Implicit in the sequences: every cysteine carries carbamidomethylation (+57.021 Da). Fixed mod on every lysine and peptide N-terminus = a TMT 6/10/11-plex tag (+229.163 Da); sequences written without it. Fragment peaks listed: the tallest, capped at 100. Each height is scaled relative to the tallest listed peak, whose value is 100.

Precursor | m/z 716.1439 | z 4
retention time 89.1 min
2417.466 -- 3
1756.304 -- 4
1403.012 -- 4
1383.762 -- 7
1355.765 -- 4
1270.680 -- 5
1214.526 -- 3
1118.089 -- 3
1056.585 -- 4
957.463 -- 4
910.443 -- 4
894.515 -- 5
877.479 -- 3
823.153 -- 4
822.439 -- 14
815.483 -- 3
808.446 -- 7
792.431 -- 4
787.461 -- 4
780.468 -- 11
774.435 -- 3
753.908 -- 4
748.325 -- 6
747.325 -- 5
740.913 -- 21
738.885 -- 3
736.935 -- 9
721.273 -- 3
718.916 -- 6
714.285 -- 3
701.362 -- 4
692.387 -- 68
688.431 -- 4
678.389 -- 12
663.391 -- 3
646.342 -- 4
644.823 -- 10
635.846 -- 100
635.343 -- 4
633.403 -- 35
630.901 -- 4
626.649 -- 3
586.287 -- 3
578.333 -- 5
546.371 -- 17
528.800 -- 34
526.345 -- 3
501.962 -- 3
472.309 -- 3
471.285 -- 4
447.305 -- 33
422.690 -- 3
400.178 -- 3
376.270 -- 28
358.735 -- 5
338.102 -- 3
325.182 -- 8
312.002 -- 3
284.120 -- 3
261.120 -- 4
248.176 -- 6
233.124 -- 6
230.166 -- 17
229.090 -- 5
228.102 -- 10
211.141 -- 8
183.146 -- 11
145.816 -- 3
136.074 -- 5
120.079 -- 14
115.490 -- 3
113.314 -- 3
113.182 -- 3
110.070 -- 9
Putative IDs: {"EKPQDVDLPYPLNNFSVAK": "very high"}
Calculated mass: 2860.5943 Da
Intensity explained: 71%
Bond coverage: 14 of 18
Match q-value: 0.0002
Source protein: RAC-gamma serine/threonine-protein kinase (Akt3, Q9WUA6)
Residues: 40-58
Order not fixed by the main ion series: E1-K2, P3-Q4, P11-N13
What each peak is: Imm-F at 120.079; Imm-Y at 136.074; internal LP-28 at 183.146; internal LP at 211.141; internal NN at 229.090; cleaved tag at 230.166; internal PY-28 at 233.124; internal PY at 261.120; internal PLN at 325.182; b2^2 at 358.735; y1 at 376.270; y2 at 447.305; b4^2 at 471.285; b5^2 at 528.800; y3 at 546.371; b6^2 at 578.333; internal PLNNF at 586.287; y4 at 633.403; b7^2 at 635.846; b8^2 at 692.387; b9^2 at 740.913; y5 at 780.468; b10^2 at 822.439; y6-17 at 877.479; y6 at 894.515; b5 at 1056.585; b7 at 1270.680; a8 at 1355.765; b8 at 1383.762

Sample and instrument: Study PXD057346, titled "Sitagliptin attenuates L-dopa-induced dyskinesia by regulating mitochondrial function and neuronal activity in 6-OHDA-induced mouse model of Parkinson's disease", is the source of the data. Taxon: Mus musculus. Experimental condition: run type: fraction series; material: striatum; mixed conditions: vehicle + L-dopa and sitagliptin + L-dopa; fraction: fraction 11. enzyme=trypsin. Acquired on Orbitrap Exploris 240 with HCD.